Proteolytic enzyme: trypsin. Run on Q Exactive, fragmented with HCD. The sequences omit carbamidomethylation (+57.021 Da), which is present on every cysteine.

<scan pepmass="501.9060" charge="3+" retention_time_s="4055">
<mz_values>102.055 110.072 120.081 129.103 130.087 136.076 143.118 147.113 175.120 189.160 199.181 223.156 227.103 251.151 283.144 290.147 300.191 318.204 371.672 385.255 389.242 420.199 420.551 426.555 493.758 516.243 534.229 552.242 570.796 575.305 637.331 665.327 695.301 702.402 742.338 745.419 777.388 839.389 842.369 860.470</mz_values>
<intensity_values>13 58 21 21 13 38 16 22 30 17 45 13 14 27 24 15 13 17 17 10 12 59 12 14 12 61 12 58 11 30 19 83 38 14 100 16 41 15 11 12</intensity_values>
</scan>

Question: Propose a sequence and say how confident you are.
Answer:
1. HLN[Deamidated]GELPPEPEDR	probable, 95%

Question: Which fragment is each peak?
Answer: 742.338 y6 | 665.327 b6 | 516.243 y4 | 420.199 y7^2 | 110.072 imm H | 552.242 b5 | 175.120 y1 | 251.151 b2 | 637.331 a6 | 371.672 y6^2 | 290.147 y2 | 839.389 y7 | 227.103 internal PE | 102.055 imm E | 223.156 a2 | 534.229 b5-18

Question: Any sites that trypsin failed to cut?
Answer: None present.

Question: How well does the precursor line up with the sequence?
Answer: theoretical_mz=501.9073; error=-2.6 ppm.